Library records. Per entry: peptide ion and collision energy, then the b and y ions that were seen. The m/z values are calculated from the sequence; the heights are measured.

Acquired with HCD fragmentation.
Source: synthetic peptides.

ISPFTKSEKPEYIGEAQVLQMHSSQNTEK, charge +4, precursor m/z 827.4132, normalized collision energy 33
	147.113,482 <y1>
	201.123,499 <b2>
	246.127,121 <y4++>
	276.155,190 <y2>
	465.717,242 <y8++>
	491.246,215 <y4>
	619.305,195 <y5>
	651.809,262 <y11++>
	701.343,236 <y12++>
	706.337,624 <y6>
	789.414,446 <b14++>
	793.369,908 <y7>
	800.891,238 <y14++>
	853.935,352 <b15++>
	893.923,999 <y16++>
	930.428,859 <y8>
	950.465,172 <y17++>
	1036.177,268 <y27+++>
	1061.468,485 <y9>
	1145.044,184 <y20++>
	1302.611,392 <y11>

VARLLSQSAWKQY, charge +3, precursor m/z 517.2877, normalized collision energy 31
	171.113,89 <b2>
	182.081,999 <y1>
	220.653,14 <b4++>
	277.195,79 <b5++>
	310.140,161 <y2>
	312.661,23 <y4++>
	320.711,78 <b6++>
	327.214,106 <b3>
	348.179,43 <y5++>
	384.740,69 <b7++>
	391.695,19 <y6++>
	428.256,70 <b8++>
	438.235,379 <y3>
	440.298,138 <b4>
	499.241,12 <y8++>
	553.382,435 <b5>
	620.862,12 <b11++>
	624.314,346 <y4>
	640.414,386 <b6>
	684.891,154 <b12++>
	695.351,172 <y5>
	725.894,72 <y12++>
	768.473,202 <b7>
	782.383,278 <y6>
	855.505,55 <b8>
	910.442,17 <y7>
	926.542,67 <b9>
	1112.621,46 <b10>
	1240.716,21 <b11>

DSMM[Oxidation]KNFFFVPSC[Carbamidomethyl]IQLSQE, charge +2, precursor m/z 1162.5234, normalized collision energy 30
	148.060,19 <y1>
	276.119,156 <y2>
	334.107,43 <b3>
	363.151,187 <y3>
	476.235,104 <y4>
	481.142,116 <b4>
	582.746,11 <b9++>
	604.294,190 <y5>
	609.237,64 <b5>
	632.280,15 <b10++>
	717.378,51 <y6>
	723.280,113 <b6>
	870.348,154 <b7>
	877.408,35 <y7>
	964.440,10 <y8>
	981.452,18 <b16++>
	1017.417,114 <b8>
	1061.493,999 <y9>
	1061.494,999 <y17++>
	1160.562,140 <y10>
	1164.485,124 <b9>
	1263.554,367 <b10>
	1307.630,23 <y11>

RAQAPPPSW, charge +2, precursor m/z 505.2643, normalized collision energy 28
	205.097,276 <y1>
	214.124,30 <b4++>
	228.146,7 <b2>
	262.651,702 <b5++>
	292.129,19 <y2>
	311.177,316 <b6++>
	356.204,71 <b3>
	359.703,49 <b7++>
	389.182,80 <y3>
	403.219,49 <b8++>
	427.241,999 <b4>
	486.235,230 <y4>
	524.294,359 <b5>
	583.287,275 <y5>
	621.347,97 <b6>
	654.325,15 <y6>
	805.432,602 <b8>

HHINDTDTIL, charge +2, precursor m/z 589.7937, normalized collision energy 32
	132.102,206 <y1>
	245.186,255 <y2>
	275.125,599 <b2>
	309.143,185 <b5++>
	359.667,265 <b6++>
	388.209,290 <b3>
	417.180,451 <b7++>
	467.704,561 <b8++>
	502.252,159 <b4>
	617.279,440 <b5>
	718.327,230 <b6>
	833.354,897 <b7>
	934.401,999 <b8>
	1047.485,101 <b9>

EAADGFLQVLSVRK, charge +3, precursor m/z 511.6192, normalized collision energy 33
	147.113,242 <y1>
	201.087,152 <b2>
	245.161,22 <y4++>
	301.703,51 <y5++>
	303.214,120 <y2>
	351.237,39 <y6++>
	402.282,108 <y3>
	415.266,154 <y7++>
	471.808,610 <y8++>
	489.314,759 <y4>
	545.343,124 <y9++>
	573.853,832 <y10++>
	591.241,49 <b6>
	602.398,999 <y5>
	631.367,788 <y11++>
	666.885,402 <y12++>
	701.467,927 <y6>
	829.525,665 <y7>
	942.609,235 <y8>

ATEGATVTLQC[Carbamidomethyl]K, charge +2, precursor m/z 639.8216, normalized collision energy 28
	147.113,72 <y1>
	173.092,327 <b2>
	302.135,38 <b3>
	307.143,340 <y2>
	359.156,170 <b4>
	374.705,3 <y6++>
	425.229,15 <y7++>
	430.193,131 <b5>
	435.202,246 <y3>
	489.258,10 <y9++>
	531.241,70 <b6>
	548.286,259 <y4>
	553.779,85 <y10++>
	604.303,61 <y11++>
	630.309,55 <b7>
	649.334,999 <y5>
	731.357,26 <b8>
	748.402,485 <y6>
	844.441,12 <b9>
	849.450,855 <y7>
	920.487,213 <y8>
	977.508,702 <y9>
	1106.551,339 <y10>
	1132.530,11 <b11>

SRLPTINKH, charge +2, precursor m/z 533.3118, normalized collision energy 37
	156.077,999 <y1>
	244.140,41 <b2>
	284.172,23 <y2>
	398.215,27 <y3>
	511.299,13 <y4>
	555.325,51 <b5>
	668.409,46 <b6>
	782.452,67 <b7>
	910.547,274 <b8>

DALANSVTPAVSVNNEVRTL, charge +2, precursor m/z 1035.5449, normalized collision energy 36
	187.071,401 <b2>
	300.155,880 <b3>
	371.193,397 <b4>
	389.251,222 <y3>
	485.235,100 <b5>
	488.319,234 <y4>
	572.267,217 <b6>
	617.362,70 <y5>
	649.857,47 <y12++>
	671.336,38 <b7>
	731.405,88 <y6>
	772.384,59 <b8>
	845.448,231 <y7>
	944.516,100 <y8>
	1031.548,522 <y9>
	1130.616,137 <y10>
	1201.654,61 <y11>
	1298.706,999 <y12>
	1399.754,360 <y13>
	1498.822,64 <y14>
	1585.854,38 <y15>

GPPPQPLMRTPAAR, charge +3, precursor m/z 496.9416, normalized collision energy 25
	155.081,159 <b2>
	175.119,10 <y1>
	252.134,28 <b3>
	258.150,2 <y5++>
	458.263,1 <y8++>
	477.246,4 <b5>
	487.766,21 <b9++>
	506.790,16 <y9++>
	570.819,8 <y10++>
	619.345,316 <y11++>
	667.872,999 <y12++>
	716.398,1 <y13++>
	818.423,2 <b8>

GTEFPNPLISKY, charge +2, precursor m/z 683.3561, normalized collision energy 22
	159.076,101 <b2>
	182.081,26 <y1>
	288.119,327 <b3>
	310.176,133 <y2>
	397.208,554 <y3>
	417.740,3 <y7++>
	435.187,259 <b4>
	466.266,170 <y8++>
	510.292,130 <y4>
	532.240,27 <b5>
	539.800,170 <y9++>
	592.819,15 <b11++>
	604.322,91 <y10++>
	623.376,11 <y5>
	646.283,68 <b6>
	654.845,14 <y11++>
	720.429,142 <y6>
	743.336,5 <b7>
	834.472,52 <y7>
	856.420,65 <b8>
	931.525,999 <y8>
	969.504,234 <b9>
	1056.536,59 <b10>
	1078.593,213 <y9>
	1184.631,9 <b11>
	1207.636,55 <y10>

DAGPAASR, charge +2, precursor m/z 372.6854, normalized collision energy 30
	175.119,451 <y1>
	187.071,501 <b2>
	244.093,102 <b3>
	251.143,867 <y5++>
	262.151,169 <y2>
	279.653,139 <y6++>
	333.188,426 <y3>
	404.225,999 <y4>
	501.278,723 <y5>
	558.299,898 <y6>